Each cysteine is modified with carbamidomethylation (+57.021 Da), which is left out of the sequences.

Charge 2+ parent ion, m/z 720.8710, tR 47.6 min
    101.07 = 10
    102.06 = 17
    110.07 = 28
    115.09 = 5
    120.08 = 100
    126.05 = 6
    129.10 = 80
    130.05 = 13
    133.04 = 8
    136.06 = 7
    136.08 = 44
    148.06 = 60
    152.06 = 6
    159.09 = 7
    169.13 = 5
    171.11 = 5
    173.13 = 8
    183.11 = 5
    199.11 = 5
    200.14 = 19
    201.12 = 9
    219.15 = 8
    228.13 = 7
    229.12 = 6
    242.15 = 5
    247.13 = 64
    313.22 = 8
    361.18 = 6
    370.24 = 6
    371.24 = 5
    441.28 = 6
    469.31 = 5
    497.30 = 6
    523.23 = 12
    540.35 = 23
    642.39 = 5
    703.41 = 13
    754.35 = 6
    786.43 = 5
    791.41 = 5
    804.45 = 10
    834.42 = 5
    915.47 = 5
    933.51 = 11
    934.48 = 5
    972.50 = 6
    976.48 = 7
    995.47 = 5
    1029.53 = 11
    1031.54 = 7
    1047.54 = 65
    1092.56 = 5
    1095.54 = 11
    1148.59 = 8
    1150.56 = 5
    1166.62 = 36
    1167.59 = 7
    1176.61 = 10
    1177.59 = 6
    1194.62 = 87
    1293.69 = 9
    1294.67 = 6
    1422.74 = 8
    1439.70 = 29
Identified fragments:
immonium E	102.06
immonium F	120.08
y1-H2O+	130.05
immonium Y	136.08
y1+	148.06
internal LG	171.11
b2-NH3+	183.11
b2+	200.14
internal GAV	228.13
y2-H2O+	229.12
internal LGA	242.15
y2+	247.13
b3+	313.22
internal GGFV	361.18
b4+	370.24
b5+	441.28
b6+	540.35
b7+	703.41
b8+	804.45
b10-H2O+	972.50
b11-H2O+	1029.53
b11+	1047.54
a12+	1166.62
b12-H2O+	1176.61
b12-NH3+	1177.59
b12+	1194.62
b13+	1293.69
Likeliest peptide: AKLGAVYTEGGFVE
Confidence in the match: 0.99
Could also be: none close
Elemental formula: C66H101N15O21
Theoretical neutral mass: 1439.7296 Da
Organism: Mus musculus
Stretches of unproven order: A1-K2, E9-G11

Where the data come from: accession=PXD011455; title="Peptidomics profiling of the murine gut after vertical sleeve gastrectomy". The sample comes from Mus musculus. The sample: extract: 80% acetonitrile supernatant, HLB solid phase extraction, reduced and alkylated peptides. No digest: the peptides were measured without adding a protease. Acquisition was done on Q Exactive.